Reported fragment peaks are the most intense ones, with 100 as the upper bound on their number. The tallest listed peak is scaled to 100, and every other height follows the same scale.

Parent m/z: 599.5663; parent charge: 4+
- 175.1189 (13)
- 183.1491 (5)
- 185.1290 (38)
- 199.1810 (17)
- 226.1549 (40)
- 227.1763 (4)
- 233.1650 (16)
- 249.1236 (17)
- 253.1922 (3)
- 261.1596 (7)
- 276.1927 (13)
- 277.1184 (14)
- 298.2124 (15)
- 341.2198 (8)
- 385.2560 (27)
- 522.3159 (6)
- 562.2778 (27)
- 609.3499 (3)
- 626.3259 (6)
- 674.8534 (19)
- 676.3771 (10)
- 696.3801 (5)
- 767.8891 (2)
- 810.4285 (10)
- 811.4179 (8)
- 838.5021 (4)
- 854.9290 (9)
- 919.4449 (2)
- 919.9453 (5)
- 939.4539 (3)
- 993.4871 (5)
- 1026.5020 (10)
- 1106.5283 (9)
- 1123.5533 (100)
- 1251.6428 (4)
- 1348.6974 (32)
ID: LALLFESSWPKPSENSSHPIR (firm, 99%)
Molecular formula: C109H167N29O32
Precursor mass error: +1.2 ppm
Explained intensity: 92%
Cleavages seen: 17 of 20
Measured neutral mass: 2394.236 Da
Fragment ions: y10 = 1123.5533 | PK internal = 226.1549 | b2 = 185.1290 | y12 = 1348.6974 | y10++ = 562.2778 | y3 = 385.2560 | y12++ = 674.8534 | FE-CO internal = 249.1236 | LL-CO internal = 199.1810 | LF-CO internal = 233.1650 | b3 = 298.2124 | FE internal = 277.1184 | y1 = 175.1189 | y7 = 810.4285 | b12-H2O++ = 676.3771 | y9 = 1026.5020 | y10-NH3 = 1106.5283 | y15++ = 854.9290 | y14++ = 811.4179 | LF internal = 261.1596 | y4 = 522.3159 | y11++ = 626.3259 | y6 = 696.3801 | y11 = 1251.6428 | LL internal = 227.1763 | y5 = 609.3499 | y8 = 939.4539 | y13++ = 767.8891 | y16++ = 919.4449

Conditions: Sample species: Arabidopsis thaliana. Experimental condition: strain: Col-0; material: roots; treatment: naphthyl acetic acid; dose: 5 µM; time: 3 days after treatment (17 days growth); medium: 0.3x Murashige and Skoog, 1% sucrose, liquid; extract: anti-GFP co-immunoprecipitation of crosslinked microsomes. Proteins were proteolysed with trypsin. The mass spectrometer used for acquisition was Q Exactive.